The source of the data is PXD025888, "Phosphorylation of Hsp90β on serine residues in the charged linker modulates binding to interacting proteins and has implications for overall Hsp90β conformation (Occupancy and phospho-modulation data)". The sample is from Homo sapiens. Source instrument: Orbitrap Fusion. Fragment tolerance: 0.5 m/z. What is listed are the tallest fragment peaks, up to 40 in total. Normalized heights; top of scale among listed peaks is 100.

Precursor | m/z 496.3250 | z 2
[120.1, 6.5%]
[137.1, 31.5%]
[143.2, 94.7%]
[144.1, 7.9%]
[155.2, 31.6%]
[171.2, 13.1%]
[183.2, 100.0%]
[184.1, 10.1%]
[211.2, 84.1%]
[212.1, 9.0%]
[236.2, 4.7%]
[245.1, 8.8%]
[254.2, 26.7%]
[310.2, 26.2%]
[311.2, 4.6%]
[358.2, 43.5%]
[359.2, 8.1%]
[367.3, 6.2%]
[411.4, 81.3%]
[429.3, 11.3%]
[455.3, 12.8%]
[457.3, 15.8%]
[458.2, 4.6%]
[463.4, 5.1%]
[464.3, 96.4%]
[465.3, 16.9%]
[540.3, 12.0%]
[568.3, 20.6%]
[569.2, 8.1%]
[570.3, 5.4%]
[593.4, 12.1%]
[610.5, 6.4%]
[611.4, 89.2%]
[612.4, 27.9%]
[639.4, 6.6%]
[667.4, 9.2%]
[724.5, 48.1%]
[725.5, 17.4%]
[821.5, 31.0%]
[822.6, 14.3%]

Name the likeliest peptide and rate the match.
1) GLPLFPLVK(+8.01), 0.99

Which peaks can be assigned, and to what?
{"y(4)": 464.3, "a(2)": 143.2, "y(5)": 611.4, "y(7)^2": 411.4, "y(6)": 724.5, "y(1)": 155.2, "y(1)-H2O": 137.1, "y(7)": 821.5, "y(5) iso1": 612.4, "y(2)": 254.2, "y(6) iso1": 725.5, "y(4) iso1": 465.3, "y(7) iso1": 822.6, "b(2)": 171.2, "y(5)-H2O": 593.4, "imm F": 120.1, "y(3)": 367.3, "y(2)-H2O": 236.2}

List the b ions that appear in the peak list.
b2.

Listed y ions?
y1, y2, y3, y4, y5, y6 and y7.

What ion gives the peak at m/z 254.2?
The ion at m/z 254.2 is y(2), corresponding to the last 2 residues (VK), charge 1+.

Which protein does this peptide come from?
Insulin-degrading enzyme (IDE, P14735), residues 1001 to 1009.